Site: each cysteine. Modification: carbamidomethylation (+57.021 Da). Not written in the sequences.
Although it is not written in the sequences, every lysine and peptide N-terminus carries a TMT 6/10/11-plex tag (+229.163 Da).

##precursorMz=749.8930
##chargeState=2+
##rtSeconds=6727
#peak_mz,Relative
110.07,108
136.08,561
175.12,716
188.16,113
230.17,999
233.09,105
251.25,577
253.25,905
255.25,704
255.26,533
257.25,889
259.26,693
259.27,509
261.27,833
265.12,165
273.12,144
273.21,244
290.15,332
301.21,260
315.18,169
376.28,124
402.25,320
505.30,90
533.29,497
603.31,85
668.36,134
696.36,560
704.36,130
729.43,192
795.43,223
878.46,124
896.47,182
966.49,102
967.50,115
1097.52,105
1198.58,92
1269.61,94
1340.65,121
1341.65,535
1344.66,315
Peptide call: ATMYVTAIEDR
Match probability: 99%
Modifications: only the fixed ones
Elemental formula: C62[13C]4H108N15[15N]O21S
Calculated mass: 1497.7700 Da
Mass error: +1.0 ppm
Cleavages seen: 8 of 10
Source protein: type I protein arginine methyltransferase (MGAL_10B094014, A0A8B6E7Z6)
Taxon: Mytilus galloprovincialis
Precursor neutral mass: 1497.771 Da
Order not shown by the fragments: A7-E9
Assigned peaks: immonium Y (136.08), y1+ (175.12), intact tag (230.17), y2-NH3+ (273.12), a1+ (273.21), y2+ (290.15), b1+ (301.21), b2+ (402.25), a3+ (505.30), b3+ (533.29), y5+ (603.31), a4+ (668.36), b4+ (696.36), y6+ (704.36), b5+ (795.43), b6-H2O+ (878.46), b6+ (896.47), y8+ (966.49), y9+ (1097.52), y10+ (1198.58)

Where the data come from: Sample organism: Mytilus galloprovincialis. Sample conditions: material: oocytes; multiplexed conditions: seawater control, DMSO 1.5 M, ethylene glycol 1.5 M, each cryoprotectant with flash freezing or monitored slow freezing; fraction: 3. Digestion: trypsin. MS instrument: LTQ Orbitrap Elite.